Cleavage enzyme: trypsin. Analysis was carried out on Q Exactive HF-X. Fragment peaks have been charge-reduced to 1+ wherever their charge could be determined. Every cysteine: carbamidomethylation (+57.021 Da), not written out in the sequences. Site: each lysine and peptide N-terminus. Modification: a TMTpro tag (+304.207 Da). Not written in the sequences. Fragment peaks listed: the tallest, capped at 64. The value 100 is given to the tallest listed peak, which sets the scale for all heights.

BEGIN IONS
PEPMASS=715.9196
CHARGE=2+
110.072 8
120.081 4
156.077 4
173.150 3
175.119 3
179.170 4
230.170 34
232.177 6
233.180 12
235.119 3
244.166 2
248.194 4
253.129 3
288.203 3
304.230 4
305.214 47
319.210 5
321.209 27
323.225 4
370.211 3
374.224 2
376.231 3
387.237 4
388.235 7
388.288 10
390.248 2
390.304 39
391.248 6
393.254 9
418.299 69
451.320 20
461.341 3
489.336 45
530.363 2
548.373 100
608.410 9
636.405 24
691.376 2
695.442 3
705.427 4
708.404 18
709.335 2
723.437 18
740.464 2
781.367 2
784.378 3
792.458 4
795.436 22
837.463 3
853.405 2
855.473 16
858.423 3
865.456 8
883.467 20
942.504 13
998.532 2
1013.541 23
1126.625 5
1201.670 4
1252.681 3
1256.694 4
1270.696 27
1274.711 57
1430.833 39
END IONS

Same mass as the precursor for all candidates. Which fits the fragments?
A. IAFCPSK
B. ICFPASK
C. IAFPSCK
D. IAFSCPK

D; IAFSCPK. b and y ions that find a matching peak: 7 for A, 3 for B, 7 for C and 11 for D.

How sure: very high
Identified fragments: y1 = 451.320, y2 = 548.373, y3 = 708.404, y4 = 795.436, y5 = 942.504, y6 = 1013.541, b1 = 418.299, b2 = 489.336, b3 = 636.405, b4 = 723.437, b5 = 883.467, y2-H2O = 530.363, y3-NH3 = 691.376, b4-H2O = 705.427, b5-H2O = 865.456, a1 = 390.304, a2 = 461.341, a3 = 608.410, a4 = 695.442, a5 = 855.473, precursor = 1430.833, imm. F = 120.081, intact tag = 305.214